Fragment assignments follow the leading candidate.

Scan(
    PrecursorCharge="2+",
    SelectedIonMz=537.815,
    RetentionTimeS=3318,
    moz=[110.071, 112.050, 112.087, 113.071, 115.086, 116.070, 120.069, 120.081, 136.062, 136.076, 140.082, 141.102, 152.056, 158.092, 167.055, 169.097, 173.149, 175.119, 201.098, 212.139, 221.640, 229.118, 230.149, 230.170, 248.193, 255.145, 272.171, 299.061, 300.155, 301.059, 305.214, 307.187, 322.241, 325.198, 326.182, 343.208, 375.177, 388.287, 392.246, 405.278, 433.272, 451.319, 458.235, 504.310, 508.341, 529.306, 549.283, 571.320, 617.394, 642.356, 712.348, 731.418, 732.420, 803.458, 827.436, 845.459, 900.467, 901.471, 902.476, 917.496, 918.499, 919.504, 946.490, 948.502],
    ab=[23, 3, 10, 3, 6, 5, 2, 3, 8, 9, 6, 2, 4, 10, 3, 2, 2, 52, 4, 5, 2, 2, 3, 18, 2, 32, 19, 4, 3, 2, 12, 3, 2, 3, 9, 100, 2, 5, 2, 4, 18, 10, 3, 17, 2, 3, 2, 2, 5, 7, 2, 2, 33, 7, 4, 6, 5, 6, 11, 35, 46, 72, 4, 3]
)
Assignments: 175.12 [y1+ +R], 272.17 [y2+ +P], 343.21 [y3+ +A], 458.24 [y4+ +D], 571.32 [y5+ +L], 642.36 [y6+ +A], 433.27 [b1+ +[TMTpro]-Q], 504.31 [b2+ +A], 617.39 [b3+ +L], 732.42 [b4+ +D], 803.46 [b5+ +A], 158.09 [y1-NH3+], 255.15 [y2-NH3+], 325.20 [y3-H2O+], 326.18 [y3-NH3+], 405.28 [a1+], 529.31 [precursor-NH3++], 141.10 [int. AP-CO], 169.10 [int. AP], 229.12 [int. LD], 300.16 [int. ALD], 112.09 [R-NH3 immonium], 305.21 [intact tag]
Candidates:
  [TMTpro]-QALDAPR (0.99)
Formula: C40[13C]7H80N12[15N]2O14
Calculated monoisotopic mass: 1073.6154 Da
Matched intensity: 51%
Bonds covered: 6 of 6
Protein: Mitochondrial potassium channel ATP-binding subunit (ABCB8, Q9NUT2)
Taxon: Homo sapiens
Observed mass: 1073.615 Da

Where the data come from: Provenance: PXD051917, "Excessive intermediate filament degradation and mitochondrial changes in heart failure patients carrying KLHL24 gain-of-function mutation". Material from Homo sapiens was analysed. The peptides result from digestion with trypsin. Run on Orbitrap Exploris 480, fragmented with HCD.